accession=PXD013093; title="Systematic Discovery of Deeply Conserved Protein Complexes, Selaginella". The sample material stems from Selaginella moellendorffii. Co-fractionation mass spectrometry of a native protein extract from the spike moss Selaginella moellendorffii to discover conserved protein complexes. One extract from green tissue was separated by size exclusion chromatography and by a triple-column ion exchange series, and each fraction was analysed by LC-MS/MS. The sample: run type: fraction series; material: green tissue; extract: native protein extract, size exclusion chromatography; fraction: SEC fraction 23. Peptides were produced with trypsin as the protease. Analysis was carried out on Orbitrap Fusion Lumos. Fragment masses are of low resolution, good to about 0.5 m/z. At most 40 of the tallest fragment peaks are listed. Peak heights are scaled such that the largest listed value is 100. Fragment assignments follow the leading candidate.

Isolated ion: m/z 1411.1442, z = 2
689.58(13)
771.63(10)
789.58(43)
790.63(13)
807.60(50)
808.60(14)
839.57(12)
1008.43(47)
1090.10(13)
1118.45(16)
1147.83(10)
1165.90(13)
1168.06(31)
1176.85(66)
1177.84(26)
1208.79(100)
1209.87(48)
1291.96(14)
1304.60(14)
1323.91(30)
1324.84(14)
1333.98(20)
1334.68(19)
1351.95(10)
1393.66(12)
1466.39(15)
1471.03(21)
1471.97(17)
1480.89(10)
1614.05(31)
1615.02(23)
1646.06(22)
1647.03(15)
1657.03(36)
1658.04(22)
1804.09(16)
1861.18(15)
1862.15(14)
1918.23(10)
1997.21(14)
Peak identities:
- 689.58: y_7
- 1208.79: y_11
- 1323.91: y_12 +D
- 1471.03: y_13 +F
- 1657.03: y_14 +W
- 1804.09: y_15 +F
- 1861.18: y_16 +G
- 1918.23: y_17 +G
- 1008.43: y_18(2+) +P
- 1118.45: y_20(2+) +GY
- 807.60: b_8
- 1165.90: b_12
- 1351.95: b_13 +W
- 1614.05: b_15 +FD
- 1997.21: y_18-H2O
- 789.58: b_8-H2O
- 1147.83: b_12-H2O
- 1333.98: b_13-H2O
- 1480.89: b_14-H2O
- 790.63: b_8-H2O+i
- 808.60: b_8+i
- 1209.87: y_11+i
- 1324.84: y_12+i
- 1471.97: y_13+i
- 1615.02: b_15+i
- 1658.04: y_14+i
- 1862.15: y_16+i
Sequence: LTGTDVGYPGGFWFDPFGW[+31.9898]GTASPEK, 35%